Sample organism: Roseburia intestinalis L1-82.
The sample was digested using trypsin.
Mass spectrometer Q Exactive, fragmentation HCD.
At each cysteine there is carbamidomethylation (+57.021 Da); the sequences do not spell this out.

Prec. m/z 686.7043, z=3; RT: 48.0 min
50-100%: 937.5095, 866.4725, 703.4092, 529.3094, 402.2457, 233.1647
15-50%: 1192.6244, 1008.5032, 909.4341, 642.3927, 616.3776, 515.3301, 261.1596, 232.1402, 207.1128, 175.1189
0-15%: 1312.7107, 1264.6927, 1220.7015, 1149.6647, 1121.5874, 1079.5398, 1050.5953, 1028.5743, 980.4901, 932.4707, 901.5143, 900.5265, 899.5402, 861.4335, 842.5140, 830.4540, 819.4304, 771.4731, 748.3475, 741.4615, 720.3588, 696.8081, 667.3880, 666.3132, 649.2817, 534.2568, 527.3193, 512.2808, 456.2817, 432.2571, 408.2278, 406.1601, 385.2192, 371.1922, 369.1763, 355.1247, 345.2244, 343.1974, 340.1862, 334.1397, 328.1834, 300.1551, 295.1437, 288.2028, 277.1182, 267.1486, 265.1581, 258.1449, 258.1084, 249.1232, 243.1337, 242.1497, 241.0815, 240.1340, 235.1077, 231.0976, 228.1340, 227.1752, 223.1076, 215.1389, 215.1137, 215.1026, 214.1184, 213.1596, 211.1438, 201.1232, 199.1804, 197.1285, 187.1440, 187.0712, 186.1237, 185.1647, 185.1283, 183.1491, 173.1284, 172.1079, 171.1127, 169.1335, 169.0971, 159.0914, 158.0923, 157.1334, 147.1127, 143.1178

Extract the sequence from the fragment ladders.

Given a precursor m/z of 686.7043 and a charge of 3+, the neutral mass equals 2057.091 Da.

y series from the C-terminal end, starting value H2O + H+ (19.018):
y1 175.1189: +156.1011 = R
y2 232.1402: +57.0213 = G
y3 345.2244: +113.0842 = L/I
y4 402.2457: +57.0213 = G
y5 515.3301: +113.0844 = L/I
y6 616.3776: +101.0475 = T
y7 703.4092: +87.0316 = S
y8 866.4725: +163.0633 = Y
y9 937.5095: +71.0370 = A
y10 1050.5953: +113.0858 = L/I
y11 1149.6647: +99.0694 = V
y12 1264.6927: +115.0280 = D
From: last y ion; to: whole peptide (MH+); difference: 793.41 = a gap, not read here

From a start of one proton (1.007), the b ions read from the N-terminal end:
b2 261.1596: +260.1523 = a gap that may be F + L/I (this step gives no order)
b3 408.2278: +147.0682 = F
b5 666.3132: +258.0854 = tentatively E + E
b7 909.4341: +243.1209 = a gap that may be D + K, or R + S (this step gives no order)
b8 1008.5032: +99.0691 = V
b9 1121.5874: +113.0842 = L/I
b10 1192.6244: +71.0370 = A

Given the precursor mass, the b ion at 666.3132 and the y ion at 1264.6927 break bonds that are 128.10 apart: K

These singly charged ions give only part of the sequence: {260.1523}F{258.0854}KDVLAYSTLGLGR. Leu and Ile weigh the same, so both are written L.

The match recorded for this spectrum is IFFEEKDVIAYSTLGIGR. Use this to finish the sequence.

260.1523 = IF (calculated 260.152)
258.0854 = EE (calculated 258.085)
Total: 2057.083 Da calculated, 2057.091 Da from the precursor.

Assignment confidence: 0.99
Assignments:
143.12 int. LG-CO
158.09 y1-NH3
171.11 int. LG
175.12 y1
185.16 int. VI-CO
187.14 int. TL-CO
197.13 int. TL-H2O
207.11 int. AY-CO
213.16 int. VI
215.10 int. DV
215.11 y2-NH3
215.14 int. TL
228.13 int. GIG
232.14 y2
233.16 a2
235.11 int. AY
240.13 int. EK-H2O
249.12 int. FE-CO
258.14 int. EK
261.16 b2
267.15 int. FF-CO
277.12 int. FE
295.14 int. FF
343.20 int. KDV
345.22 y3
385.22 y4-NH3
402.25 y4
406.16 int. FEE
408.23 b3
456.28 int. KDVI
515.33 y5
534.26 int. FEEK
616.38 y6
666.31 b5
703.41 y7
866.47 y8
909.43 b7
937.51 y9
1008.50 b8
1050.60 y10
1121.59 b9
1149.66 y11
1192.62 b10
1264.69 y12
Probably co-isolated: IAGEIYTAPIEGTVLPGVTR (3+, m/z 686.38): b2 185.13, b3 242.15, b4 371.19, y4 432.26, y5 529.31, y6 642.39, y7 741.46, y8 842.51, y10 1028.57